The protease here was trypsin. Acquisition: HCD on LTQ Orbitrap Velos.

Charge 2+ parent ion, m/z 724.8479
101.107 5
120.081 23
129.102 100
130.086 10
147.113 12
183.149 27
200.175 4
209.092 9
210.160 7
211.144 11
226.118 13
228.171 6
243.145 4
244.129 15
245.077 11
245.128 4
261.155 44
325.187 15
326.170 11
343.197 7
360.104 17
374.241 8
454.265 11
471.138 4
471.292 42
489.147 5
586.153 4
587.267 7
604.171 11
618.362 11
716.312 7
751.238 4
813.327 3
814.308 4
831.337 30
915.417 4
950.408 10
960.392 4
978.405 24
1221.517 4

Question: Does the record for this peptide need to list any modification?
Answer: No, nothing to report.

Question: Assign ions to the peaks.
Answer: 101.11 = a1 | 120.08 = immonium F | 129.10 = y1-H2O | 130.09 = y1-NH3 | 147.11 = y1 | 200.18 = a2 | 210.16 = b2-H2O | 211.14 = b2-NH3 | 228.17 = b2 | 243.15 = y2-H2O | 244.13 = y2-NH3 | 245.08 = internal DE | 245.13 = internal FP | 261.16 = y2 | 325.19 = b3-H2O | 326.17 = b3-NH3 | 343.20 = b3 | 360.10 = internal DED | 374.24 = y3 | 454.27 = y4-NH3 | 471.29 = y4 | 489.15 = internal DEDE | 587.27 = b5 | 618.36 = y5 | 716.31 = b6 | 813.33 = b7-H2O | 814.31 = b7-NH3 | 831.34 = b7 | 950.41 = a8 | 960.39 = b8-H2O | 978.41 = b8 | 1221.52 = y10

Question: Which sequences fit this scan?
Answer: {"KVDEDEDFPLNK": "high"}